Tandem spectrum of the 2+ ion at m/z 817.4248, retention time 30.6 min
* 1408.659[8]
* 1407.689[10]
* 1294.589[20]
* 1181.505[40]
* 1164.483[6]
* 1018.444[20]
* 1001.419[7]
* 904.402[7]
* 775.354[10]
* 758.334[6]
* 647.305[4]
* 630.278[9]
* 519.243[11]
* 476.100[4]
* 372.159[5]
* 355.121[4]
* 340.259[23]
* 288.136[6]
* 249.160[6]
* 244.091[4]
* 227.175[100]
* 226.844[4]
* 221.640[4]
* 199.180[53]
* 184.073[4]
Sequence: ILILYNEQQNEEK, very strong, 99%
Chemical formula: C72H116N18O25
Monoisotopic mass: 1632.8359 Da
Share of listed intensity explained: 85%
Precursor neutral mass: 1632.835 Da
Residues whose order the peaks leave open: N10-K13
What each peak is: 227.18 b2, 199.18 a2, 1181.51 y9, 340.26 b3, 1018.44 y8, 1294.59 y10, 519.24 y4, 775.35 y6, 630.28 y5-17, 1001.42 y8-17, 904.40 y7, 758.33 y6-17, 1164.48 y9-17, 647.31 y5, 244.09 int NE

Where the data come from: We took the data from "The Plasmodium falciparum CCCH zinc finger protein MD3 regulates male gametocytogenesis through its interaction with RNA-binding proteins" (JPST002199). Experimental condition: organism: Plasmodium falciparum. Digested with trypsin. Fragmentation: HCD.